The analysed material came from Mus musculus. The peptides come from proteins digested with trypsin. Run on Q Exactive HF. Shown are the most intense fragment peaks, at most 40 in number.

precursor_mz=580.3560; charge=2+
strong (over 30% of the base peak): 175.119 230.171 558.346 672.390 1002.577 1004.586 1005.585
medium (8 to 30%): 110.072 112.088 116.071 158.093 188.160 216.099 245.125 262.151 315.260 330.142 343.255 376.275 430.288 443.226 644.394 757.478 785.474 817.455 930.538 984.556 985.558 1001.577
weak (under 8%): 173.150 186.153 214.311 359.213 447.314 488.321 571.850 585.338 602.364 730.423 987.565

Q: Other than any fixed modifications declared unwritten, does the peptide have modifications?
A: Yes, the peptide is modified: a TMT 6/10/11-plex tag on the N-terminus.

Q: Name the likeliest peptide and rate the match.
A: (tmt)-LSQNLISR (very high, 99%)

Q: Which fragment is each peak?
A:
y1: 175.119
y2: 262.151
y4: 488.321
y5: 602.364
y6: 730.423
y7: 817.455
b1: 343.255
b2: 430.288
b3: 558.346
b4: 672.390
b5: 785.474
y1-NH3: 158.093
y2-NH3: 245.125
y5-NH3: 585.338
a1: 315.260
a4: 644.394
a5: 757.478
internal-SQ: 216.099
internal-SQN: 330.142
internal-SQNL: 443.226
imm(R-NH3): 112.088
cleaved tag: 230.171

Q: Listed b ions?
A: b1, b2, b3, b4 and b5.

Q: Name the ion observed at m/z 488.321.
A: m/z 488.321 corresponds to y4, i.e. the last 4 residues (LISR), charge 1+.